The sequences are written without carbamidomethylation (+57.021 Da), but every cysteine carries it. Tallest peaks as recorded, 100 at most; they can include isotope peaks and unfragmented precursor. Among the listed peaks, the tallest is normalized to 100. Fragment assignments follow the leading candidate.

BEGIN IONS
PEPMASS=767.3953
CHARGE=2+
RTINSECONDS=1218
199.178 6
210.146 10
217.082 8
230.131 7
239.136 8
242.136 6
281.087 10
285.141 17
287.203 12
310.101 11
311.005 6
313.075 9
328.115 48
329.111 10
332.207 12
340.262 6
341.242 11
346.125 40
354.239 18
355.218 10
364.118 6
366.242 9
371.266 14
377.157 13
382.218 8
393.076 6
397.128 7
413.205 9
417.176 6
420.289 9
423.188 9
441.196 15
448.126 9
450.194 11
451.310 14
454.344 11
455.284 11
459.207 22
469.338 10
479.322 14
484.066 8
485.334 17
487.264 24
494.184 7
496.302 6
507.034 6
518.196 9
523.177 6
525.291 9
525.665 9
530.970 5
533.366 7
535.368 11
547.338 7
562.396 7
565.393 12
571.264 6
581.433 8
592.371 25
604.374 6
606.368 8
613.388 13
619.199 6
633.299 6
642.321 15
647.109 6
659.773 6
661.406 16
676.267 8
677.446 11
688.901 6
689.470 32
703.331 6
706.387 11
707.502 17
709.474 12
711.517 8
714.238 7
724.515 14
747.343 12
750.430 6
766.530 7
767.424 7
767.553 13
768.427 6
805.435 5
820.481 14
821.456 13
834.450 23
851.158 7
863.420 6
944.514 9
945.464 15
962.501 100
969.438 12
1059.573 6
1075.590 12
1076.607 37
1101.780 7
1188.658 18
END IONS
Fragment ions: 834.450: y(7); 962.501: y(8); 1075.590: y(9); 1188.658: y(10); 217.082: b(2); 346.125: b(3); 459.207: b(4); 944.514: y(8)-H2O; 945.464: y(8)-NH3; 328.115: b(3)-H2O; 441.196: b(4)-H2O
Possible peptides: {"ESELIQENFLGVR": "90%"}
Modifications: none; Molecular formula: C67H108N18O23; Theoretical neutral mass: 1532.7835 Da; Precursor error: -4.8 ppm; Explained intensity: 25%; Bond coverage: 5 of 12; Measured neutral mass: 1532.776 Da; Stretches of unproven order: E1-S2, E7-R13

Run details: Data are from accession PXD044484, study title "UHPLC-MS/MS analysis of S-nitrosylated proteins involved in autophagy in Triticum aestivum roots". Sample organism: Triticum aestivum. Recorded for this sample: strain: Kazanskaya Yubileinaya; material: root tips; extract: water-soluble proteins, in-gel trypsin digest of excised gel band. The peptides result from digestion with trypsin. Data acquired on timsTOF Pro 2.